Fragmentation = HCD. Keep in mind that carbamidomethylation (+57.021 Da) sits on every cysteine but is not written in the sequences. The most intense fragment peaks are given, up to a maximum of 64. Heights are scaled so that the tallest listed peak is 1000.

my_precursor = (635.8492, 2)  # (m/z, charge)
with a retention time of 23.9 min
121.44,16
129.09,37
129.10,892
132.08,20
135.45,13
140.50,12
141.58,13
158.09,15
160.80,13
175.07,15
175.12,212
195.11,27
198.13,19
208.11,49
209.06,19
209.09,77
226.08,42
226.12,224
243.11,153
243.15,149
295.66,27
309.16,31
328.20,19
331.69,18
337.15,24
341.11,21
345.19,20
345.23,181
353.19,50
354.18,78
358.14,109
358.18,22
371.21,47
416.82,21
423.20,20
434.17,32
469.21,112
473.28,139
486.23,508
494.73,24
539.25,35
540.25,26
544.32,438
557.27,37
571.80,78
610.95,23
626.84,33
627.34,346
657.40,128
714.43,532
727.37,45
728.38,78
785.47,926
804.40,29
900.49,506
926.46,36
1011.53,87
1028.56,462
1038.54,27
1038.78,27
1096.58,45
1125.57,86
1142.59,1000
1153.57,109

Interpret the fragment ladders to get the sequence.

From precursor m/z 635.8492 and charge 2+, the neutral mass comes to 1269.684 Da.

y ladder, starting at 19.018 for water plus a proton, read from the C-terminus:
y1 175.12: +156.10 = R
y3 345.23: +170.11 = a gap that fits A + V, or G + L/I (order open)
y4 473.28: +128.05 = Q
y5 544.32: +71.04 = A
y6 657.40: +113.08 = L/I
y7 714.43: +57.03 = G
y8 785.47: +71.04 = A
y9 900.49: +115.02 = D
y10 1028.56: +128.07 = Q
y11 1142.59: +114.03 = N
From the end of the y ladder to the whole peptide (MH+): 128.10 = K

b series, N-terminal end first, starting from the mass of a proton (1.007):
b2 243.15: +242.14 = a gap that fits E + L/I, or K + N (order open)
b3 371.21: +128.06 = Q
b4 486.23: +115.02 = D
b5 557.27: +71.04 = A
b7 727.37: +170.10 = a gap that fits A + V, or G + L/I (order open)
b? 1096.58: +369.21 = a stretch that the mass alone does not identify
From the last b ion up to MH+ less water: 156.10 = R

Partial sequence: KNQDAGLAQ[gap 170.11]R. Each L may be isoleucine.

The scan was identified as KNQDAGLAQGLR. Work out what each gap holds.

Gap 170.11 -> GL (170.106)
Peptide mass: 1269.679 Da (calculated).

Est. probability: 99%
Matched peaks: y11+ = 1142.59, y8+ = 785.47, y7+ = 714.43, b4+ = 486.23, y9+ = 900.49, y10+ = 1028.56, y5+ = 544.32, parent-NH3++ = 627.34, b2-NH3+ = 226.12, y1+ = 175.12, y3+ = 345.23, int NQ = 243.11, b2+ = 243.15, y4+ = 473.28, y6+ = 657.40, b4-NH3+ = 469.21, int NQD = 358.14, y10-NH3+ = 1011.53, y11-NH3+ = 1125.57, y11++ = 571.80, b3-NH3+ = 354.18, b3-H2O+ = 353.19, b3+ = 371.21, b7+ = 727.37, b11+ = 1096.58, b5+ = 557.27, b5-H2O+ = 539.25, parent-H2O++ = 626.84, b5-NH3+ = 540.25, y3-NH3+ = 328.20, y1-NH3+ = 158.09